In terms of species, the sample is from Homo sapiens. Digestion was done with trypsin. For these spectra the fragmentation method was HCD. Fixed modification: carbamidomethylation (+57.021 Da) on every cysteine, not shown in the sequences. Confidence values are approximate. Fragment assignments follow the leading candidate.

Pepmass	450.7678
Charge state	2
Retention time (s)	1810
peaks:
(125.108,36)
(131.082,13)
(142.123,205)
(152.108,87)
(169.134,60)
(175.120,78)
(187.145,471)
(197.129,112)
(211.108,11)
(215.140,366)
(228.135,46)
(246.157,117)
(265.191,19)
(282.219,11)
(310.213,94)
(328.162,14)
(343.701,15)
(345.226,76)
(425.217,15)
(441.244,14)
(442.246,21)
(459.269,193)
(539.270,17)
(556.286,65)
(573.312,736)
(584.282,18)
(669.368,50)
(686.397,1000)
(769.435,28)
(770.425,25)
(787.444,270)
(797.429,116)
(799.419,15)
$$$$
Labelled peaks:
| m/z | ion |
|---|---|
| 175.120 | y1 |
| 246.157 | y2 |
| 345.226 | y3 |
| 459.269 | y4 |
| 573.312 | y5 |
| 686.397 | y6 |
| 343.701 | y6++ |
| 787.444 | y7 |
| 215.140 | b2 |
| 556.286 | y5-NH3 |
| 669.368 | y6-NH3 |
| 769.435 | y7-H2O |
| 770.425 | y7-NH3 |
| 197.129 | b2-H2O |
| 310.213 | b3-H2O |
| 187.145 | a2 |
| 228.135 | int IN |
| 328.162 | int NNV |
| 441.244 | int INNV |
Peptide call: LTINNVAR (confidence 99%)
Elemental formula: C38H69N13O12
Calculated mass: 899.5189 Da
Precursor mass error: +2.4 ppm
Protein match: Leucine-rich repeat-containing protein 49 (LRRC49, Q8IUZ0)
Protein positions: 340-347
Neutral mass: 899.521 Da
Order not fixed by the main ion series: none